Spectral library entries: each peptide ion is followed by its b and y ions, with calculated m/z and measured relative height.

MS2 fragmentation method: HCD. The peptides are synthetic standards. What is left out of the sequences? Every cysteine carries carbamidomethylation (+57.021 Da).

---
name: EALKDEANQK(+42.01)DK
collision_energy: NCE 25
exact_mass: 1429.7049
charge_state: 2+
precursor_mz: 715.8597
peak_mz: [147.1128, 201.0870, 262.1397, 314.1711, 432.2453, 442.2660, 557.2930, 559.2778, 560.3038, 585.2935, 615.8199, 642.8069, 651.3384, 674.3468, 686.3356, 745.3839, 757.3727, 871.4156, 874.4265, 989.4534, 999.4742, 1117.5483, 1169.5797, 1284.6067]
I: [23, 32, 21, 18, 15, 7, 22, 66, 9, 2, 71, 3, 36, 21, 14, 33, 11, 5, 34, 100, 7, 29, 7, 19]
ann: ["y1", "b2", "y2", "b3", "y3", "b4", "b5", "y9^2+", "y4", "b10^2+", "y10^2+", "b11^2+", "y11^2+", "y5", "b6", "y6", "b7", "b8", "y7", "y8", "b9", "y9", "b10", "b11"]

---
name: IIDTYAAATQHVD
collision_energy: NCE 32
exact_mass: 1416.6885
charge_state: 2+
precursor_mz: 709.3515
peak_mz: [134.0448, 227.1754, 342.2024, 370.1721, 443.2500, 498.2307, 599.2784, 670.3155, 741.3526, 812.3897, 975.4531, 1076.5007, 1191.5277]
I: [8, 65, 31, 65, 16, 16, 25, 37, 60, 83, 37, 27, 100]
ann: ["y1", "b2", "b3", "y3", "b4", "y4", "y5", "y6", "y7", "y8", "y9", "y10", "y11"]

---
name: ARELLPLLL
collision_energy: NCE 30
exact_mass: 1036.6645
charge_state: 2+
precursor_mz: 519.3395
peak_mz: [132.1019, 245.1860, 292.1818, 340.7081, 397.2502, 453.7922, 455.3228, 470.2722, 583.3562, 680.4090, 793.4930, 906.5771]
I: [8, 21, 1, 38, 11, 6, 7, 2, 37, 2, 100, 18]
ann: ["y1", "y2", "b5^2+", "b6^2+", "b7^2+", "b8^2+", "y4", "b4", "b5", "b6", "b7", "b8"]

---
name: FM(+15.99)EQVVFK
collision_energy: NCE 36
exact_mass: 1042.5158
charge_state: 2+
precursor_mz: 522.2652
peak_mz: [147.1128, 294.1812, 295.1111, 393.2496, 424.1537, 448.7310, 492.3181, 552.2123, 620.3766, 651.2807, 749.4192, 896.4546]
I: [70, 100, 33, 46, 16, 3, 26, 18, 20, 12, 67, 20]
ann: ["y1", "y2", "b2", "y3", "b3", "y7^2+", "y4", "b4", "y5", "b5", "y6", "y7"]

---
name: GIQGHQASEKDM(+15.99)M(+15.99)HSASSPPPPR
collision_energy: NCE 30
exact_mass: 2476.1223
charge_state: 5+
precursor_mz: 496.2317
peak_mz: [171.1128, 175.1190, 233.6423, 272.1717, 282.1686, 299.1714, 369.2245, 466.2773, 528.2294, 557.2401, 563.3300, 580.9191, 590.2824, 609.9298, 638.9405, 692.3475, 791.8405, 870.8751, 908.4221]
I: [13, 23, 12, 18, 26, 4, 100, 86, 2, 15, 15, 13, 2, 10, 16, 2, 4, 2, 4]
ann: ["b2", "y1", "y4^2+", "y2", "y5^2+", "b3", "y3", "y4", "b14^3+", "b15^3+", "y5", "b16^3+", "y11^2+", "b17^3+", "b18^3+", "b7", "b14^2+", "b16^2+", "b9"]

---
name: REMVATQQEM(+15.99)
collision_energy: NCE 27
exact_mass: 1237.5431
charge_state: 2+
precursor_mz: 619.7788
peak_mz: [166.0532, 286.1510, 295.0958, 344.6760, 408.7053, 417.1915, 423.1544, 472.7346, 516.2599, 537.2559, 551.2130, 587.2970, 652.2607, 688.3447, 723.2978, 816.4033, 822.3662, 944.4619, 1073.5044]
I: [100, 5, 46, 5, 5, 16, 33, 11, 70, 16, 13, 87, 18, 58, 13, 86, 4, 80, 66]
ann: ["y1", "b2", "y2", "b6^2+", "b7^2+", "b3", "y3", "b8^2+", "b4", "b9^2+", "y4", "b5", "y5", "b6", "y6", "b7", "y7", "b8", "b9"]

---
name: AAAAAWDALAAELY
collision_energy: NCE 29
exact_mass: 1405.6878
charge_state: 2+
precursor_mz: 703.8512
peak_mz: [143.0815, 182.0812, 214.1186, 285.1557, 295.1652, 356.1928, 424.2078, 495.2449, 542.2722, 566.2820, 657.2991, 679.3661, 728.3362, 750.4033, 841.4203, 912.4574, 983.4945, 1112.5371, 1225.6212]
I: [21, 100, 28, 36, 79, 33, 6, 4, 22, 5, 15, 3, 24, 2, 52, 53, 34, 34, 3]
ann: ["b2", "y1", "b3", "b4", "y2", "b5", "y3", "y4", "b6", "y5", "b7", "y6", "b8", "y7", "b9", "b10", "b11", "b12", "b13"]

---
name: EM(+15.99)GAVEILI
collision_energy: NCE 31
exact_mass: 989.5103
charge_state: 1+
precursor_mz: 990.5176
peak_mz: [245.1860, 277.0853, 334.1067, 405.1439, 504.2122, 633.2549, 746.3389, 859.4230]
I: [10, 30, 25, 59, 100, 30, 80, 27]
ann: ["y2", "b2", "b3", "b4", "b5", "b6", "b7", "b8"]

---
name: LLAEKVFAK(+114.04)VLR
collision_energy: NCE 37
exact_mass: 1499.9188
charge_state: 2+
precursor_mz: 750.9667
peak_mz: [175.1190, 227.1754, 298.2125, 427.2551, 537.8428, 629.4093, 637.8826, 654.4185, 694.4246, 700.4464, 847.5148, 946.5833, 1074.6782, 1203.7208, 1274.7579]
I: [14, 38, 14, 7, 9, 10, 4, 7, 6, 27, 100, 82, 42, 23, 39]
ann: ["y1", "b2", "b3", "b4", "y8^2+", "y4", "y10^2+", "b6", "y11^2+", "y5", "y6", "y7", "y8", "y9", "y10"]

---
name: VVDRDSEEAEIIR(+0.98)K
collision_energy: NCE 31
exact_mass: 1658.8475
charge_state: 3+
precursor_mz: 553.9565
peak_mz: [147.1128, 199.1441, 265.6867, 304.1979, 314.1711, 401.1905, 417.2820, 465.7118, 501.2303, 530.3661, 565.7516, 585.2991, 659.4086, 672.3311, 673.8492, 730.4457, 731.3626, 780.8969, 801.3737, 859.4883, 930.4163, 1001.4534, 1130.4960, 1243.5801]
I: [49, 43, 6, 47, 13, 12, 54, 26, 9, 69, 5, 4, 50, 28, 5, 35, 48, 36, 92, 9, 100, 43, 43, 8]
ann: ["y1", "b2", "y4^2+", "y2", "b3", "b7^2+", "y3", "b8^2+", "b9^2+", "y4", "b10^2+", "b5", "y5", "b6", "y11^2+", "y6", "y12^2+", "y13^2+", "b7", "y7", "b8", "b9", "b10", "b11"]

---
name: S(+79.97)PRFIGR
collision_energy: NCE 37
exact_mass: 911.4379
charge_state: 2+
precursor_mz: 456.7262
peak_mz: [175.1190, 232.1404, 324.7007, 345.2245, 373.2270, 492.2929]
I: [12, 7, 4, 8, 100, 31]
ann: ["y1", "y2", "y5^2+", "y3", "y6^2+", "y4"]

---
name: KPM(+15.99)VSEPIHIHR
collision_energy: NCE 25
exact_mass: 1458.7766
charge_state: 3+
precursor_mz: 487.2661
peak_mz: [175.1190, 226.1550, 281.6641, 312.1779, 344.6703, 386.7325, 393.1967, 425.2619, 451.2538, 472.2588, 494.7698, 518.2682, 544.3040, 559.2908, 562.3209, 574.8102, 617.8217, 643.3397, 666.3481, 675.4049, 688.3334, 772.4576, 785.3862, 898.4703, 988.5323]
I: [35, 4, 100, 27, 3, 65, 17, 64, 3, 6, 4, 54, 9, 3, 67, 8, 10, 18, 46, 6, 57, 7, 5, 34, 2]
ann: ["y1", "b2", "y4^2+", "y2", "b6^2+", "y6^2+", "b7^2+", "y3", "y7^2+", "b4", "y8^2+", "b9^2+", "y9^2+", "b5", "y4", "b10^2+", "y10^2+", "b11^2+", "y11^2+", "y5", "b6", "y6", "b7", "b8", "y8"]

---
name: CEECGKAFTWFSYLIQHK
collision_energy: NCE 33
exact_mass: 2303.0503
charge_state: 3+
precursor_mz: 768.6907
peak_mz: [147.1128, 284.1717, 290.0805, 401.2345, 412.2303, 419.1231, 444.7505, 518.2847, 525.3143, 579.1537, 611.3244, 635.2550, 638.3984, 764.2702, 801.4617, 835.3073, 863.4592, 888.4938, 943.4745, 982.3757, 1007.9958, 1035.5621, 1083.4233, 1221.6415, 1269.5027, 1322.6892]
I: [17, 57, 50, 4, 29, 30, 11, 11, 46, 11, 4, 9, 38, 8, 39, 12, 4, 100, 3, 16, 5, 61, 23, 16, 10, 10]
ann: ["y1", "y2", "b2", "y6^2+", "y3", "b3", "y7^2+", "y8^2+", "y4", "b4", "y9^2+", "b10^2+", "y5", "b6", "y6", "b7", "y14^2+", "y7", "y15^2+", "b8", "y16^2+", "y8", "b9", "y9", "b10", "y10"]